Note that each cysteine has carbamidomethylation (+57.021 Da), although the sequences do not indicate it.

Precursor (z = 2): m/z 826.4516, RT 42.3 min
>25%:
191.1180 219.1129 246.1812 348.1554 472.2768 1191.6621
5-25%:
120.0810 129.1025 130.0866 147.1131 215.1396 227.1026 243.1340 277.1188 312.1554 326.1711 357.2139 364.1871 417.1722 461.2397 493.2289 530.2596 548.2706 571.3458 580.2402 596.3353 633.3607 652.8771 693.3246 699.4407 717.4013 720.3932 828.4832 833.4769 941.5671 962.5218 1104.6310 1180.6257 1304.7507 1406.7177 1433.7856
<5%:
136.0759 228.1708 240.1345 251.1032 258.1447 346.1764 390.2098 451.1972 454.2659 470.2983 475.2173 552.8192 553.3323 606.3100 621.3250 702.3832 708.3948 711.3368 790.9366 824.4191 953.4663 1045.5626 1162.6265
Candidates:
1) AFELSYLEKVPEVK: 99%
PTMs: none
Formula: C78H122N16O23
Monoisotopic mass: 1650.8869 Da
Explained intensity: 88%
Cleavages seen: 12 of 13
Annotated peaks: 120.0810: immonium F, 129.1025: y1-H2O, 130.0866: y1-NH3, 136.0759: immonium Y, 147.1131: y1, 191.1180: a2, 215.1396: internal EL-CO, 219.1129: b2, 227.1026: internal PE, 228.1708: y2-H2O, 240.1345: internal EK-H2O, 243.1340: internal EL, 246.1812: y2, 251.1032: internal SY, 258.1447: internal EK, 277.1188: internal FE, 326.1711: internal VPE, 346.1764: internal LSY-H2O, 348.1554: b3, 357.2139: y3-H2O, 364.1871: internal LSY, 454.2659: y4-H2O, 461.2397: b4, 470.2983: internal LEKV, 472.2768: y4, 493.2289: internal ELSY, 530.2596: b5-H2O, 548.2706: b5, 552.8192: y9++, 553.3323: y5-H2O, 571.3458: y5, 596.3353: y10++, 652.8771: y11++, 693.3246: b6-H2O, 699.4407: y6, 708.3948: y12-H2O++, 711.3368: b6, 717.4013: y12++, 790.9366: y13++, 824.4191: b7, 828.4832: y7, 941.5671: y8, 953.4663: b8, 1104.6310: y9, 1180.6257: b10, 1191.6621: y10, 1304.7507: y11, 1406.7177: b12, 1433.7856: y12

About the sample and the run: Sample conditions: run type: standard. Fragment ions were generated by HCD. Source: synthetic peptides.